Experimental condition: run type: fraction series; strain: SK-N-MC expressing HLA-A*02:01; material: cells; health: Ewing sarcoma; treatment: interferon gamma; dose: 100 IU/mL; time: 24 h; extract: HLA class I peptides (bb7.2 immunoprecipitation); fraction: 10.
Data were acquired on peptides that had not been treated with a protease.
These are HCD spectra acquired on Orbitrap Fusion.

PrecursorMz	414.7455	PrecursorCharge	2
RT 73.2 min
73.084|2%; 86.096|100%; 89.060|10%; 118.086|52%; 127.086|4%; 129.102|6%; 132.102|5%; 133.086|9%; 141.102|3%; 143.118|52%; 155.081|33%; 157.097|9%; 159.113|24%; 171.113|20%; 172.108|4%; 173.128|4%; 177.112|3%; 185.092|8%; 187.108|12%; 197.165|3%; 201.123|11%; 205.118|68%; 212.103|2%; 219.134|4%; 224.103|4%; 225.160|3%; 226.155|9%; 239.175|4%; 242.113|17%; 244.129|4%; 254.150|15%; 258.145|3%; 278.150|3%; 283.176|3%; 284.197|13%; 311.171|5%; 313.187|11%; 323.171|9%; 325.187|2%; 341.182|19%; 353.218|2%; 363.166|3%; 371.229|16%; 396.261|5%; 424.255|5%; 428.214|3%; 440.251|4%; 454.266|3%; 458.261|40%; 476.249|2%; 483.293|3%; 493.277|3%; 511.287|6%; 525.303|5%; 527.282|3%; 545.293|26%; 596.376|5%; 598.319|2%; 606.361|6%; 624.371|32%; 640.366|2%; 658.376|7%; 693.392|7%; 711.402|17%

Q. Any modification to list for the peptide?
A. No modification to report.

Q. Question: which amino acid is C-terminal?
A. Valine, V.

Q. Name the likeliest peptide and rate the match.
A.
1. GLISPGVSV (confident)

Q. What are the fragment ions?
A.
* 118.086 = y1
* 205.118 = y2
* 458.261 = y5
* 545.293 = y6
* 658.376 = y7
* 171.113 = b2
* 284.197 = b3
* 371.229 = b4
* 525.303 = b6
* 624.371 = b7
* 711.402 = b8
* 187.108 = y2-H2O
* 440.251 = y5-H2O
* 527.282 = y6-H2O
* 640.366 = y7-H2O
* 353.218 = b4-H2O
* 606.361 = b7-H2O
* 693.392 = b8-H2O
* 143.118 = a2
* 596.376 = a7
* 127.086 = int(PG-CO)
* 129.102 = int(GV-CO)
* 155.081 = int(PG)
* 157.097 = int(GV)
* 173.128 = int(IS-CO)
* 185.092 = int(SP)
* 201.123 = int(IS)
* 224.103 = int(SPG-H2O)
* 242.113 = int(SPG)
* 244.129 = int(GVS)
* 254.150 = int(PGV)
* 341.182 = int(SPGV)
* 86.096 = imm. L/I

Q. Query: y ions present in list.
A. y1, y2, y5, y6 and y7.